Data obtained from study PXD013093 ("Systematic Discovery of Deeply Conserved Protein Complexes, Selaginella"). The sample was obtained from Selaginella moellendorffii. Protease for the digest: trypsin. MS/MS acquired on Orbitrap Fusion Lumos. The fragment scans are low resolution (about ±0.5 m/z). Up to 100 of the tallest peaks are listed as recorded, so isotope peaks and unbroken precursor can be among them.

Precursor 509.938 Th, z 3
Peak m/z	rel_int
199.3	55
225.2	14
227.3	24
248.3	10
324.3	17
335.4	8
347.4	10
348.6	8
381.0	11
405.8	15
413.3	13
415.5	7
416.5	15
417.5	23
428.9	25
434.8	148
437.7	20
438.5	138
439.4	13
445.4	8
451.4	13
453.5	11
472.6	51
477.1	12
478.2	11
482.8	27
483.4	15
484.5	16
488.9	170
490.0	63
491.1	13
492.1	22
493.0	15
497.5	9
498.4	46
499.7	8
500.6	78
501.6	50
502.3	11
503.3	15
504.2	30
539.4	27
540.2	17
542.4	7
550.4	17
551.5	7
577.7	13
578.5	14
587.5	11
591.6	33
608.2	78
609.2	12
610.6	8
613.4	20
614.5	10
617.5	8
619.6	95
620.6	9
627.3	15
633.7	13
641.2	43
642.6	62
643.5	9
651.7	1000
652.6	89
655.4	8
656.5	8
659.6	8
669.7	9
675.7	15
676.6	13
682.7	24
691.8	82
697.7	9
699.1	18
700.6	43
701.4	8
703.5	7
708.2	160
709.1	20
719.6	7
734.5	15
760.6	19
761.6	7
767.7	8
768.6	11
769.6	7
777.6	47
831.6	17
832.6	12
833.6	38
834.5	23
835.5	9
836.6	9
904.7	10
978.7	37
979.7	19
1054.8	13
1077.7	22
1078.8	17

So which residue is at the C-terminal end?
Lysine (K).

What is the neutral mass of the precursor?
1526.792 Da, i.e. (m/z − 1.00728) × 3.

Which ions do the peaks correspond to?
199.3 is a2, 227.3 is b2, 434.8 is y11^3, 504.2 is parent-18^3, 539.4 is y9^2, 591.6 is b10^2, 613.4 is y5, 614.5 is y5+i, 651.7 is y11^2, 691.8 is b12^2, 708.2 is y12^2

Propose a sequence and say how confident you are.
LISHVFAM(ox)EHVTK
Estimated probability: 0.99

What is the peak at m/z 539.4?
mz=539.4; ion=y9^2; description=the last 9 residues (VFAMEHVTK), charge 2+

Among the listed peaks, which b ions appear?
b2, b10 and b12.

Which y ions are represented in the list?
y5, y9, y11 and y12.

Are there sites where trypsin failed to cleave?
No missed sites.